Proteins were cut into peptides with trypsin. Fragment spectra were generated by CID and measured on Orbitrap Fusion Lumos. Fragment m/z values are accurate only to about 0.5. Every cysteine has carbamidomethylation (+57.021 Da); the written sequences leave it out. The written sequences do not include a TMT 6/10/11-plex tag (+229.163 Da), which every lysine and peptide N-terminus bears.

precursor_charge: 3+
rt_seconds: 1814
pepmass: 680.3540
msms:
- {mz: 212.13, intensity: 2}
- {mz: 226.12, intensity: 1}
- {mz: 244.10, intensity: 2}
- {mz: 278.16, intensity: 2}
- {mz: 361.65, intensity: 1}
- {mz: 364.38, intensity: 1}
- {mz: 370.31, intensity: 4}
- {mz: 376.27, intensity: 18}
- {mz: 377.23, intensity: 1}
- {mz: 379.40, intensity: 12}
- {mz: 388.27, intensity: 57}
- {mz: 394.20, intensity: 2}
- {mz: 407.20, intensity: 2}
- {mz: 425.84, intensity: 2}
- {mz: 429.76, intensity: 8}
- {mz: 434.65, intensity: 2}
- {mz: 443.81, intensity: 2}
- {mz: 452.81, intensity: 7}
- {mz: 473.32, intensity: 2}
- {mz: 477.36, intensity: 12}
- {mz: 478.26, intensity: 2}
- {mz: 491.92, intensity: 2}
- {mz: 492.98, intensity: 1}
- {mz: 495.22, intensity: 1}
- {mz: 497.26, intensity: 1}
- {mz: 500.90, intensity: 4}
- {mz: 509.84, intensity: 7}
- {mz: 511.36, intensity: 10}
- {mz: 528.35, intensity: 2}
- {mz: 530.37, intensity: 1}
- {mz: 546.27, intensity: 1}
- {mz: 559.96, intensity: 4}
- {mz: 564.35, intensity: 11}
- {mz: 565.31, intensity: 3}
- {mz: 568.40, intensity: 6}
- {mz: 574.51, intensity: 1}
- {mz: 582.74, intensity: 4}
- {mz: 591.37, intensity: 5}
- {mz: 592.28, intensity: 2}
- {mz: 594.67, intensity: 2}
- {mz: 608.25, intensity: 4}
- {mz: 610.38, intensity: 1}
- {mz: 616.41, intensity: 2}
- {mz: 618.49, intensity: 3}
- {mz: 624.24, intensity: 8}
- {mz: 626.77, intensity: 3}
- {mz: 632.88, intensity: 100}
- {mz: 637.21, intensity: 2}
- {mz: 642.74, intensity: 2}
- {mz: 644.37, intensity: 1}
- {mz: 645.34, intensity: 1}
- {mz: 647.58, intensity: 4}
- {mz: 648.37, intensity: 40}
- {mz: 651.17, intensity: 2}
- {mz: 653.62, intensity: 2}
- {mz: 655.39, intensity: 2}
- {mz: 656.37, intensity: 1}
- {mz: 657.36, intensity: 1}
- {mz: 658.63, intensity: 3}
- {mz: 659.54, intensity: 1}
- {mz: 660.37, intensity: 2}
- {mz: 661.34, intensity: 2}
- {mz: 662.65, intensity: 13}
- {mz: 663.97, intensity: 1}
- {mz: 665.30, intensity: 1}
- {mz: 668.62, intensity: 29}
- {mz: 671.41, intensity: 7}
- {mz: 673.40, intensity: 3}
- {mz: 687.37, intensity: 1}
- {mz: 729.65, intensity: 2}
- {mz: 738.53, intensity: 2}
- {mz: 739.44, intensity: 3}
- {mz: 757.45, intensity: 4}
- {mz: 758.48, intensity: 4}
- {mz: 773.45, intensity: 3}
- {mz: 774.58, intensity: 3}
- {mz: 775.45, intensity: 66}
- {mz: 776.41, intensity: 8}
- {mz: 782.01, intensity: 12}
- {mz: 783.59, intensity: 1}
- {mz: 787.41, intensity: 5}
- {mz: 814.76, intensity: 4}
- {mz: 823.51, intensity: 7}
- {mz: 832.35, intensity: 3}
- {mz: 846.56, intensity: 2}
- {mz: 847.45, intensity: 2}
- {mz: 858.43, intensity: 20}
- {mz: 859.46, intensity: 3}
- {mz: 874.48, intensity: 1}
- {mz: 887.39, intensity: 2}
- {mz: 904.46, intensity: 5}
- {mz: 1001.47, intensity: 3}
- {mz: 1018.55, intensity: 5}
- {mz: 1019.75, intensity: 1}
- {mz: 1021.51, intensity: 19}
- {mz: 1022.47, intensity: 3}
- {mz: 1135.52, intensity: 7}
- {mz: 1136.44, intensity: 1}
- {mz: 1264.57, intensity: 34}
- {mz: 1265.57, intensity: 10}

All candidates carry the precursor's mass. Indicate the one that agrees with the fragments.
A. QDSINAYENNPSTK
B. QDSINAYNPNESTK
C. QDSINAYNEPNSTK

QDSINAYNEPNSTK, choice C. Count of matched b and y ions: 18 for A, 17 for B and 20 for C.

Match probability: 0.99
Fragment matches: y1 = 376.27; y1 M+1 = 377.23; y5 2+ = 388.27; y6 2+ = 452.81; b2 = 473.32; y2 = 477.36; y2 M+1 = 478.26; y7 2+ = 509.84; b7 2+ = 511.36; y3 = 564.35; y3 M+1 = 565.31; b8 2+ = 568.40; y8 2+ = 591.37; b9-H2O 2+ or b9-NH3 2+ = 624.24; y9 2+ = 626.77; b9 2+ = 632.88; b4-H2O = 655.39; b4-H2O M+1 = 656.37; y4-H2O = 660.37; y4-NH3 = 661.34; b4 = 673.40; b11 2+ = 738.53; y5-H2O = 757.45; y5 = 775.45; y5 M+1 = 776.41; b12 2+ = 782.01; b5 = 787.41; b6 = 858.43; b6 M+1 = 859.46; y6 = 904.46; y7-NH3 = 1001.47; y7 = 1018.55; b7 = 1021.51; b7 M+1 = 1022.47; b8 = 1135.52; b8 M+1 = 1136.44; b9 = 1264.57; b9 M+1 = 1265.57